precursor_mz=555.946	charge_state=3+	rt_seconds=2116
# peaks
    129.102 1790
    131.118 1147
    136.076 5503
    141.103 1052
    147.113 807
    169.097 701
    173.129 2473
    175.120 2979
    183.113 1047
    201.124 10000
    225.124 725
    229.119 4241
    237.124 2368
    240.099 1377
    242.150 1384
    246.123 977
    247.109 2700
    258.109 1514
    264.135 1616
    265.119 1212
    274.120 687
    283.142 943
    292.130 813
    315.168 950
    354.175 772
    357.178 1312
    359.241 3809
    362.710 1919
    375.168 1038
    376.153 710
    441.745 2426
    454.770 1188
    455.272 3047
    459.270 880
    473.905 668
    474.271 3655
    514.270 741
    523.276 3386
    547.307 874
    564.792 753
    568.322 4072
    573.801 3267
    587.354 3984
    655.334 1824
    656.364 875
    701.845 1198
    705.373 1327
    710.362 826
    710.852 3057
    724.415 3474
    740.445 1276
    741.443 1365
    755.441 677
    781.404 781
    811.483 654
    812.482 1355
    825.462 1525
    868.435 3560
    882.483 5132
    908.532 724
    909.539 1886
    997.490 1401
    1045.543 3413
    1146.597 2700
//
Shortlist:
1) VEQYTYGTHLDIAR: 99%
Formula: C74H112N20O24
Calculated mass: 1664.8158 Da
Share of listed intensity explained: 62%
Backbone bonds with an ion: 11 of 13
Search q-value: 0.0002
Protein match: DUF2790 domain-containing protein (PSPTO_1824, Q885K8)
Measured neutral mass: 1664.816 Da
Ion assignments:
* 201.124 = a2
* 136.076 = immonium Y
* 882.483 = y8
* 229.119 = b2
* 587.354 = y5
* 359.241 = y3
* 474.271 = y4
* 724.415 = y6
* 1045.543 = y9
* 523.276 = y9++
* 573.801 = y10++
* 175.120 = y1
* 247.109 = internal YT-H2O
* 1146.597 = y10
* 441.745 = y8++
* 237.124 = internal YT-CO
* 362.710 = y6++
* 655.334 = y11++
* 264.135 = internal QY-CO
* 825.462 = y7
* 258.109 = internal EQ
* 240.099 = internal EQ-H2O
* 357.178 = b3
* 265.119 = internal YT
* 710.362 = y12-H2O++
* 292.130 = internal QY
* 564.792 = y10-H2O++
* 514.270 = y9-H2O++

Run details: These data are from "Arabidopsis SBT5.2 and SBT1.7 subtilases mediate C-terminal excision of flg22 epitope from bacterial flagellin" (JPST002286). Sample conditions: organism: Arabidopsis thaliana; strain: Columbia; material: submerged culture medium; genotype: wild type; medium: B5 liquid medium with 1% sucrose; extract: Lys-C/trypsin digest. The protease here was trypsin. MS/MS on Q Exactive, fragmentation by HCD.